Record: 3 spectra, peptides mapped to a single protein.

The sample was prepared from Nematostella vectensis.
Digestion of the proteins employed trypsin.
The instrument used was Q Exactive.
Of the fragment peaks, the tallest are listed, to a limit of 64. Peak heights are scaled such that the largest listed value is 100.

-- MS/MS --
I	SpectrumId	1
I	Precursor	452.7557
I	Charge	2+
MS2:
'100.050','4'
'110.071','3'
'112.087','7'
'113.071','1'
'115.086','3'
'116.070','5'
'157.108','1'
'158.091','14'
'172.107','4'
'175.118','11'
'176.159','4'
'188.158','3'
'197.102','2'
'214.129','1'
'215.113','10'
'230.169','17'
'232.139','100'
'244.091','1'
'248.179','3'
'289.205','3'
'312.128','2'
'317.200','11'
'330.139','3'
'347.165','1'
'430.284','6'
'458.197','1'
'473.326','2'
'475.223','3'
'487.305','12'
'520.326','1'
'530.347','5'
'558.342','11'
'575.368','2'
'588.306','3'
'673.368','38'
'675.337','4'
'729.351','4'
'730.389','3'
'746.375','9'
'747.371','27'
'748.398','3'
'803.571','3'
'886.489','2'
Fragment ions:
y1 +R	175.118
y2 +G	232.139
y3 +D	347.165
y5 +GA	475.223
y6 +L	588.306
b1 +[TMT6plex]-S	317.200
b2 +L	430.284
b3 +G	487.305
b4 +A	558.342
b5 +D	673.368
b6 +G	730.389
y1-H2O	157.108
y1-NH3	158.091
y2-H2O	214.129
y2-NH3	215.113
y3-NH3	330.139
y5-NH3	458.197
a1	289.205
a4	530.347
int GAD	244.091
R-NH3 immonium	112.087
whole tag	230.169
Leading candidate: [TMT6plex]-SLGADGR (confidence 99%)

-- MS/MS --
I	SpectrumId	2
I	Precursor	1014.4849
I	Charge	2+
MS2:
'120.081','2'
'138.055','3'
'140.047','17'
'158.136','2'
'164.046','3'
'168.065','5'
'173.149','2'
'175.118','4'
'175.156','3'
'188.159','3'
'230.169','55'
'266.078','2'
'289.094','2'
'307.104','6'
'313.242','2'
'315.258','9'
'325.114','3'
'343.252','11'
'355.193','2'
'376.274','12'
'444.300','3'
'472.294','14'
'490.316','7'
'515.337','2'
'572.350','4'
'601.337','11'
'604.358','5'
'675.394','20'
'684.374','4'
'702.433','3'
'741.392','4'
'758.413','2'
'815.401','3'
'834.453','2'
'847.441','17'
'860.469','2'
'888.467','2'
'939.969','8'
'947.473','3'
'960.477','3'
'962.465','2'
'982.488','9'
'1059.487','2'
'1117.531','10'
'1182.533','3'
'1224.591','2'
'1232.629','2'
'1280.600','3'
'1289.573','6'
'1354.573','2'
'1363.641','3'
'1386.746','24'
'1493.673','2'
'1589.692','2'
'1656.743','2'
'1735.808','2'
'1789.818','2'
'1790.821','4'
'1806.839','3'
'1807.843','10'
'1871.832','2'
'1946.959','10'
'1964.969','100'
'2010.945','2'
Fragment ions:
y1 +K[TMT6plex]	376.274
y2 +N	490.316
y3 +N	604.358
y4 +A	675.394
y6 +GD	847.441
y7 +D	962.465
y10 +GFN	1280.600
b1 +[TMT6plex]-L	343.252
b2 +E	472.294
b3 +E	601.337
y8-NH3	1059.487
y11-CH4SO	1363.641
b4-CH4SO	684.374
b5-CH4SO	741.392
b6-CH4SO	888.467
b8-CH4SO	1117.531
b10-CH4SO	1289.573
a1	315.258
a2	444.300
precursor-CH4SO++	982.488
F immonium	120.081
whole tag	230.169
Leading candidate: [TMT6plex]-LEEM[Oxidation]GFNDGDANNK[TMT6plex] (confidence 99%)

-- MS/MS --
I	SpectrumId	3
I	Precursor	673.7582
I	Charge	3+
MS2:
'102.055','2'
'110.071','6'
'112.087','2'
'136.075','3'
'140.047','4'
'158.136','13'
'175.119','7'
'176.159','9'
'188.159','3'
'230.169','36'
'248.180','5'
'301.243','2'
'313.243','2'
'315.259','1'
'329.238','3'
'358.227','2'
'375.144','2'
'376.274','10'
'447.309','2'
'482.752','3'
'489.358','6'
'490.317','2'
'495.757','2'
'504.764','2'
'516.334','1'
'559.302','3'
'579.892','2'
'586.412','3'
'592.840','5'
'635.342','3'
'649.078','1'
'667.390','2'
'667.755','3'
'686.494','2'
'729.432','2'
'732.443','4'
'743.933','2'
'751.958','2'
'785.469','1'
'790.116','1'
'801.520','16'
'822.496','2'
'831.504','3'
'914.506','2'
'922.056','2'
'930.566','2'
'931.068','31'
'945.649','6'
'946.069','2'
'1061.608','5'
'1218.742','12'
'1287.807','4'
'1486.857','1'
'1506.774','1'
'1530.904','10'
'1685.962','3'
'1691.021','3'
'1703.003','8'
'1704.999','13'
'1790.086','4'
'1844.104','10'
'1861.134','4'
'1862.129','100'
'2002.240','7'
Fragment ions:
y1 +K[TMT6plex]	376.274
y2 +L	489.358
y4 +NE	732.443
y6 +K[TMT6plex]E	1218.742
y7++ +D	667.390
y8 +K[TMT6plex]	1691.021
b1 +[TMT6plex]-V	329.238
b2 +K[TMT6plex]	686.494
b3 +D	801.520
b4++ +K[TMT6plex]	579.892
b5 +E	1287.807
b7 +NE	1530.904
b8++ +L	822.496
a1	301.243
precursor-H2O+++	667.755
E immonium	102.055
whole tag	230.169
Leading candidate: [TMT6plex]-VK[TMT6plex]DK[TMT6plex]ENELK[TMT6plex] (confidence 99%)

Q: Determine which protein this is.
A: Septin (NEMVEDRAFT_v1g169560, A7SE59).

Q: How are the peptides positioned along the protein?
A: SLGADGR (11-17), LEEMGFNDGDANNK (305-318), VKDKENELK (352-360).

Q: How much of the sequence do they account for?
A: Of the 368 residues in the protein, the peptides cover 30, or 8%.